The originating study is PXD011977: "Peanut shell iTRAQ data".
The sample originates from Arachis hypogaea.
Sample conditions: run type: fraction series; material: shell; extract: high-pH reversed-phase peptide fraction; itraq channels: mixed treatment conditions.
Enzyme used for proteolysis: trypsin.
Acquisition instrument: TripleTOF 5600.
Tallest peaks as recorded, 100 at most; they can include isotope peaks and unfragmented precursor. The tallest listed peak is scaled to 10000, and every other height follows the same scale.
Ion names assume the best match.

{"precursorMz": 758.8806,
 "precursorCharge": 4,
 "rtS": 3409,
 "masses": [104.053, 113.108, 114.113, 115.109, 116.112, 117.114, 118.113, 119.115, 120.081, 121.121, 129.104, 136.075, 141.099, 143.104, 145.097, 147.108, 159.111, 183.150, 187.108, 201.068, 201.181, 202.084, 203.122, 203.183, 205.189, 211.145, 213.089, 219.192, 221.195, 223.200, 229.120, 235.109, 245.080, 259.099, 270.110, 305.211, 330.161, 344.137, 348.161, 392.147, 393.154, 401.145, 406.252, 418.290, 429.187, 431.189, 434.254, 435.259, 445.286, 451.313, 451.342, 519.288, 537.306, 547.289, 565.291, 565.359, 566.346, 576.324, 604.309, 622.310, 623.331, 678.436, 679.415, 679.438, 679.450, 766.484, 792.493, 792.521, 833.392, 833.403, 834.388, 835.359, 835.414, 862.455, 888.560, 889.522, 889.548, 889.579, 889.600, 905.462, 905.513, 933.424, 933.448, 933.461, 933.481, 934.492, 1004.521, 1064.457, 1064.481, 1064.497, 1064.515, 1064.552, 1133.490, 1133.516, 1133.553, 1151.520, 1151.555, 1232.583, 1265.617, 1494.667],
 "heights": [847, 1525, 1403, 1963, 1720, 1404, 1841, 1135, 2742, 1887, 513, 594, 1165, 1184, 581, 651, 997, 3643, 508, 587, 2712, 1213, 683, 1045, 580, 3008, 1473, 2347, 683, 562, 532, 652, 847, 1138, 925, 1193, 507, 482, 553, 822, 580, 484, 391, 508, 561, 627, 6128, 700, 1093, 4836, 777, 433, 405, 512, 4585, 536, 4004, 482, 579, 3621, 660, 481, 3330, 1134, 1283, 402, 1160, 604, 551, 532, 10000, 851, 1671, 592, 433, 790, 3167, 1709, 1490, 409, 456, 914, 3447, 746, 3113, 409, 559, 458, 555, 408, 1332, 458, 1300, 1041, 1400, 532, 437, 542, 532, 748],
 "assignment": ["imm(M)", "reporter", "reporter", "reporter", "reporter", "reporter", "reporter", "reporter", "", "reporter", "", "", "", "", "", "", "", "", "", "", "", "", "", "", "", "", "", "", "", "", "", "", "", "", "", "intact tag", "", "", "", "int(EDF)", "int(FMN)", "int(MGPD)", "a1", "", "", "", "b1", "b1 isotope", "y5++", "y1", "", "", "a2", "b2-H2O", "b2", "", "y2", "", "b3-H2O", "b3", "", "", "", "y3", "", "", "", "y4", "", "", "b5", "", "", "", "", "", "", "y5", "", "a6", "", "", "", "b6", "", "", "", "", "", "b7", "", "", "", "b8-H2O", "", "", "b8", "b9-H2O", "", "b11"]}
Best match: (+304.21)-EMGPDVMSVEDFMNSGLPLLDK(+304.21) [firm]
Modifications: an iTRAQ 8-plex tag on the N-terminus and an iTRAQ 8-plex tag on K22 | Elemental formula: C118[13C]14H214N30[15N]2O42S3 | Calculated monoisotopic mass: 3031.5166 Da | Error: -7.7 ppm | Matched intensity: 47% | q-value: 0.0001